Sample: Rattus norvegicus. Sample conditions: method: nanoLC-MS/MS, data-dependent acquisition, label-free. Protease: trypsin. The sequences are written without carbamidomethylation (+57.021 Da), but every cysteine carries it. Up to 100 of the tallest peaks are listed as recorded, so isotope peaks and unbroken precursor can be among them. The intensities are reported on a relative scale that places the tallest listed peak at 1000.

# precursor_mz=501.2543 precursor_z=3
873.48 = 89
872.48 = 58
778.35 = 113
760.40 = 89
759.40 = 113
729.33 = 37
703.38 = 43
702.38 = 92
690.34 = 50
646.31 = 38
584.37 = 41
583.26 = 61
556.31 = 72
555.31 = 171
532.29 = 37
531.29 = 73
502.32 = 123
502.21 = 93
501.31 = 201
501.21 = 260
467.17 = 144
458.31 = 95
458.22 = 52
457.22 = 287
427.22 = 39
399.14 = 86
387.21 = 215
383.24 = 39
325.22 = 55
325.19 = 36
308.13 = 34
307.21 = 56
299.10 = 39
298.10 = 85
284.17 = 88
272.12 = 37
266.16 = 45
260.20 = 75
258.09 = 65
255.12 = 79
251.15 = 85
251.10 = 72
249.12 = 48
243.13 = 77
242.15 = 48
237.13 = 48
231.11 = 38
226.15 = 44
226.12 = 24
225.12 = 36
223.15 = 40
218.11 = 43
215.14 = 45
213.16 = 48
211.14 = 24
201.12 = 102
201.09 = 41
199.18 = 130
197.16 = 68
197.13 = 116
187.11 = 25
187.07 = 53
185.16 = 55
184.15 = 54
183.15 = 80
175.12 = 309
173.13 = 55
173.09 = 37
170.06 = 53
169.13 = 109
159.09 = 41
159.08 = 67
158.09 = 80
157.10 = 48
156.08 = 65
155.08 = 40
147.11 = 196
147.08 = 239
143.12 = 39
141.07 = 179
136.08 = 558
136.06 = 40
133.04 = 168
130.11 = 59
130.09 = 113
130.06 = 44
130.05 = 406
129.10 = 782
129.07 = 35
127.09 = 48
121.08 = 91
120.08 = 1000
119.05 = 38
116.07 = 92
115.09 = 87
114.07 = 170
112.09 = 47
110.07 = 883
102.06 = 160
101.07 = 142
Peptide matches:
1) KPVTEFATCHLAQ (high)
Mods: only the fixed ones
Chemical formula: C66H104N18O20S
Precursor error: +1.0 ppm
Explained intensity: 36%
Bonds covered: 7 of 12
Neutral mass: 1500.741 Da
Residues the ladder does not order: K1-P2, T4-E5, T8-L11
Ions assigned:
m/z 101.07: imm. Q
m/z 102.06: imm. E
m/z 110.07: imm. H
m/z 120.08: imm. F
m/z 121.08: imm. F 13C
m/z 129.07: y1-H2O
m/z 130.05: y1-NH3
m/z 133.04: imm. C(cam)
m/z 147.08: y1
m/z 201.09: y2-NH3
m/z 218.11: y2
m/z 226.12: y4-NH3++
m/z 226.15: b2
m/z 307.21: b3-H2O
m/z 325.22: b3
m/z 387.21: b7++
m/z 399.14: int. TCH
m/z 427.22: int. PVTE
m/z 555.31: b5
m/z 556.31: b5 13C
m/z 702.38: b6
m/z 703.38: b6 13C
m/z 729.33: y6